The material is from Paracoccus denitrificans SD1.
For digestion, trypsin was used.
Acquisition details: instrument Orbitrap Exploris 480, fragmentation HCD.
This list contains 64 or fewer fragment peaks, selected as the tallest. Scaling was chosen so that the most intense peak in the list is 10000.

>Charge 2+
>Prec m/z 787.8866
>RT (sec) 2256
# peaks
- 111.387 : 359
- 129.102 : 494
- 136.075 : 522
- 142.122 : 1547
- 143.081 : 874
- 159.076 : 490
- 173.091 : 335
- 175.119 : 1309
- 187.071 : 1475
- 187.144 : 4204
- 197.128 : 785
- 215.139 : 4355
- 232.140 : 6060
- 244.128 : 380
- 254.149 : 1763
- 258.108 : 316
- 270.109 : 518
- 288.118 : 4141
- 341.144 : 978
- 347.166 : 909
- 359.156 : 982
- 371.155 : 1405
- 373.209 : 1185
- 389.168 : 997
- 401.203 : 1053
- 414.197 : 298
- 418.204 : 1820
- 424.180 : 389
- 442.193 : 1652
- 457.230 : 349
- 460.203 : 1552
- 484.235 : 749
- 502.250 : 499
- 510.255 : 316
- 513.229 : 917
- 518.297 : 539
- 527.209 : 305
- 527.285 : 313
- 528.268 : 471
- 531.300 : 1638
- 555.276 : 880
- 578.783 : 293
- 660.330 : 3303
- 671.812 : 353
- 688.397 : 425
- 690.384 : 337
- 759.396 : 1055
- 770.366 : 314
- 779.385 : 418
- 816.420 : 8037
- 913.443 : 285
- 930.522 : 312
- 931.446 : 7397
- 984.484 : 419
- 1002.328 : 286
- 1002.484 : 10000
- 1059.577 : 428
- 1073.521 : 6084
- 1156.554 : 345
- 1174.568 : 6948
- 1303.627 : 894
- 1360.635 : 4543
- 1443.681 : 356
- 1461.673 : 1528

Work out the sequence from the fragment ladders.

Taking the precursor at m/z 787.8866 with its charge of 2+, we get a neutral mass of 1573.759 Da.

y series, read from the C-terminus, starting from water plus a proton (19.018):
y1 175.119: +156.101 = R
y2 232.140: +57.021 = G
y3 347.166: +115.026 = D
y4 418.204: +71.038 = A
y6 660.330: +242.126 = possibly E + L/I, or K + N (order not shown)
y7 759.396: +99.066 = V
y8 816.420: +57.024 = G
y9 931.446: +115.026 = D
y10 1002.484: +71.038 = A
y11 1073.521: +71.037 = A
y12 1174.568: +101.047 = T
y 1360.635: +186.067 = possibly W, or A + D, or E + G (order not shown)
y 1461.673: +101.038 = T
MH+ minus the last y ion: 113.09 = L/I

b ladder, starting at 1.007 for a proton, read from the N-terminus:
b2 215.139: +214.132 = possibly L/I + T (order not shown)
b 401.203: +186.064 = possibly W, or A + D, or E + G (order not shown)
b 502.250: +101.047 = T

The steps fix LT<gap 186.064>TAADGV<gap 242.126>ADGR, where a mass stands for residues that they leave open. Any L could be I.

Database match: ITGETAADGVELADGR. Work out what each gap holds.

GE weighs 186.064, for the gap of 186.064.
EL weighs 242.127, for the gap of 242.126.
Calculated mass 1573.758 Da; observed 1573.759 Da.

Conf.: firm
Labelled peaks:
1002.484 y(10)
816.420 y(8)
931.446 y(9)
1174.568 y(12)
1073.521 y(11)
232.140 y(2)
1360.635 y(14)
215.139 b(2)
187.144 a(2)
288.118 int TGE
660.330 y(6)
418.204 y(4)
254.149 b(3)-H2O
1461.673 y(15)
187.071 int GE
175.119 y(1)
373.209 a(4)
759.396 y(7)
401.203 b(4)
389.168 int TGET
359.156 int GETA
347.166 y(3)
555.276 b(6)-H2O
143.081 int AA
197.128 b(2)-H2O
484.235 b(5)-H2O
270.109 int TGE-H2O
502.250 b(5)
159.076 int TG
984.484 y(10)-H2O
244.128 int TAA
1443.681 y(15)-H2O
671.812 y(14)-H2O 2+
1156.554 y(12)-H2O
173.091 int TA
258.108 int AAD
578.783 y(12)-H2O 2+
913.443 y(9)-H2O